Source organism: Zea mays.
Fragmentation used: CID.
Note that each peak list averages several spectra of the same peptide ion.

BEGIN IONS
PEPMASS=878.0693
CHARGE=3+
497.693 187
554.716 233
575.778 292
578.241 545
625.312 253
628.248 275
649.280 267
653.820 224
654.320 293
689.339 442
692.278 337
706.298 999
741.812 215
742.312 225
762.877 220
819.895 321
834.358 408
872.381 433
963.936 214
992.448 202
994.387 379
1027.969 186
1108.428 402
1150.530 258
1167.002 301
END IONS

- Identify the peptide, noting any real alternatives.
  IWNLNEHSGVVGAFNC[Carbamidomethyl]QGAGWC[Carbamidomethyl]R (almost certain, 99%)

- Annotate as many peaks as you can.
  497.693 y8++
554.716 y9++
575.778 b10++
578.241 y4
625.312 b11++
628.248 y10++
649.280 y5
653.820 b12++
654.320 b12++ iso1
689.339 b13++
692.278 y12++
706.298 y6
741.812 y13++
742.312 y13++ iso1
762.877 b14++
819.895 b15++
834.358 y7
872.381 parent-NH3+++
963.936 b17++
992.448 b18++
994.387 y8
1027.969 b19++
1108.428 y9
1167.002 y21++

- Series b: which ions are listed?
  b10, b11, b12, b13, b14, b15, b17, b18 and b19.